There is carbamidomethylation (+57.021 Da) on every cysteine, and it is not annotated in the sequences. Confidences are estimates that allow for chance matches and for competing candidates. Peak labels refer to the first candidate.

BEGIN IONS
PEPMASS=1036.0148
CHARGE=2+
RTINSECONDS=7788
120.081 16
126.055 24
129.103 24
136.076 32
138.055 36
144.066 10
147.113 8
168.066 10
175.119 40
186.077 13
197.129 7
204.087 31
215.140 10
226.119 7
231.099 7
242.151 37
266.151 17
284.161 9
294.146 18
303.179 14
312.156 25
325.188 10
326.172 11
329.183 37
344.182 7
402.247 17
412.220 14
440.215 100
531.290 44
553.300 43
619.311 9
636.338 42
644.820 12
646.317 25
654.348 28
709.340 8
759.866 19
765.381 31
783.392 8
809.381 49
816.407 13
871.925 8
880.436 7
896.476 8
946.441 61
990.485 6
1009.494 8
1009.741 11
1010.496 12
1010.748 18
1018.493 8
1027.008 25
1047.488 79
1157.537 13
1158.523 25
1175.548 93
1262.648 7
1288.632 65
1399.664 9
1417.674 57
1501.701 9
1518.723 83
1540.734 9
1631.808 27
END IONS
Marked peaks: 175.119 (y1 +R), 303.179 (y2 +Q), 402.247 (y3 +V), 531.290 (y4 +E), 646.317 (y5 +D), 809.381 (y6 +Y), 946.441 (y7 +H), 1047.488 (y8 +T), 1175.548 (y9 +Q), 1288.632 (y10 +I), 644.820 (y10(2+)), 1417.674 (y11 +E), 709.340 (y11(2+)), 1518.723 (y12 +T), 759.866 (y12(2+)), 1631.808 (y13 +L), 816.407 (y13(2+)), 880.436 (y14(2+) +Q), 312.156 (b3 +(pyro)-QSL), 440.215 (b4 +Q), 553.300 (b5 +L), 654.348 (b6 +T), 783.392 (b7 +E), 896.476 (b8 +I), 1262.648 (b11 +QTH), 1540.734 (b13 +YD), 1157.537 (y9-18), 1158.523 (y9-17), 1399.664 (y11-18), 1501.701 (y12-17), 871.925 (y14-17(2+)), 294.146 (b3-18), 636.338 (b6-18), 765.381 (b7-18), 284.161 (a3), 412.220 (a4), 1027.008 (p-18(2+)), 197.129 (int. LT-18), 215.140 (int. LT), 231.099 (int. TE), 242.151 (int. LQ), 326.172 (int. LTE-18), 329.183 (int. SLQ), 344.182 (int. LTE), 136.076 (imm Y)
Possible identities:
* (pyro)-QSLQLTEIQTHYDEVQR (99%)
Mods: cyclisation to pyroglutamate on the N-terminus | Molecular formula: C89H139N25O32 | Calculated monoisotopic mass: 2070.0018 Da | Error: +6.4 ppm | Matched intensity: 82% | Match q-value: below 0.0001 | Observed mass: 2070.015 Da | Stretches of unproven order: Q1-L3

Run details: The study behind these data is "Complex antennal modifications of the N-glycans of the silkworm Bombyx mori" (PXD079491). The sample comes from Bombyx mori. Recorded for this sample: extract: HILIC glycopeptide enrichment, trypsin in-solution digest. Cleavage enzyme: trypsin. The measurements used Q Exactive HF as the mass spectrometer and HCD for fragmentation.